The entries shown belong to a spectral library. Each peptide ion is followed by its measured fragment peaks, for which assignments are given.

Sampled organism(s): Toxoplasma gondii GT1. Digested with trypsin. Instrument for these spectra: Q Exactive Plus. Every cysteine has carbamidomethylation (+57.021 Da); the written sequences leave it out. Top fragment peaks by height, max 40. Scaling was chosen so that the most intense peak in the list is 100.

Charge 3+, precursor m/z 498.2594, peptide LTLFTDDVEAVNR
104.05 10
110.07 38
120.08 100 immonium F
129.10 34
130.09 15
136.08 25
143.08 8
143.12 7
147.11 9
157.13 9
159.09 7
173.13 8
175.12 35 y1
185.16 9
187.14 9 a2
197.13 8 b2-H2O
201.12 7
211.14 9
211.18 6
215.14 9 b2
217.13 17
233.16 10
245.13 8
272.13 8 y2-NH3
289.16 19 y2
310.21 9 b3-H2O
312.15 7
332.11 7 int(TDD)
373.19 7
388.23 20 y3
459.27 52 y4
517.78 19
553.29 7
570.30 7 y5-H2O
588.31 66 y5
664.32 7
795.35 29
806.39 8 b7
882.39 8
1034.53 7
Confidence: very strong

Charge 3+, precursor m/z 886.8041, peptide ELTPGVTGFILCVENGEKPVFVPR
197.13 25 int(PV)
215.14 71 a2
225.12 31 b2-H2O
226.15 31 int(KP)
243.13 57 b2
254.15 48 int(PGV)
272.17 52 y2
306.14 19 int(TGF)
326.17 45 b3-H2O
337.19 23 int(EKP-H2O)
355.20 26 int(EKP)
518.31 25 y4
672.37 28
685.88 12 y12++
714.43 100 y6
765.88 36 y13++
766.39 25
772.41 100 y21+++
801.37 22
806.09 20 y22+++
806.44 12
822.43 50 y14++
842.52 31 y7
878.97 40 y15++
952.50 24 y16++
981.01 48 y17++
981.52 65 y17++ M+1
1028.58 25 y9
1031.54 94 y18++
1081.57 22
1109.59 40 y20++
1142.61 34 y10
1158.11 96 y21++
1212.70 45
1271.47 25
1271.72 15
1272.67 27
1370.73 22 y12
1530.77 38 y13
1643.86 33 y14
Confidence: very strong

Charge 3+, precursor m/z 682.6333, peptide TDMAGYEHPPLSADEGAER
147.11 19
171.08 28
175.12 14 y1
189.09 25 a2
217.08 56 b2
223.15 32
235.14 14
251.15 36
260.20 12
268.13 9
348.12 18 b3
399.22 10
432.22 13 y4
432.74 13
459.20 11
487.19 17 int(GYEH)
496.24 15
530.24 13
551.27 48
558.23 22
561.26 22 y5
571.28 72 y11++
639.81 14 y12++
651.31 18
689.27 18
713.44 12
767.40 22
814.36 29 y15++
834.37 16
849.88 33 y16++
864.46 40
915.40 19 y17++
915.91 29 y17++ M+1
991.47 20
1044.50 28 y10
1101.55 10
1104.55 19
1113.59 28
1141.54 100 y11
1143.54 11
Confidence: very strong

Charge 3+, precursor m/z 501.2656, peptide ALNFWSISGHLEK
110.07 29 immonium H
120.08 86 immonium F
129.10 32 y1-H2O
130.07 24
130.09 8 y1-NH3
131.12 5
136.08 34
147.11 11 y1
157.13 100 a2
158.09 5
159.09 58 immonium W
171.11 6
173.13 10
175.09 24
175.12 32
185.13 22 b2
217.10 6
217.58 6
226.12 7
228.13 9 int(LN)
234.12 65 int(NF-CO)
249.12 8
251.15 6 int(HL)
262.12 20 int(NF)
274.19 7
299.17 7 b3
306.16 7
389.24 9 y3
448.20 18 int(NFW)
508.31 6
520.27 8 y9-NH3++
583.32 7 y5
609.30 9
670.35 32 y6
683.40 8
783.43 7 y7
870.46 46 y8
1056.53 22 y9
1057.55 7
1436.27 7
Confidence: very strong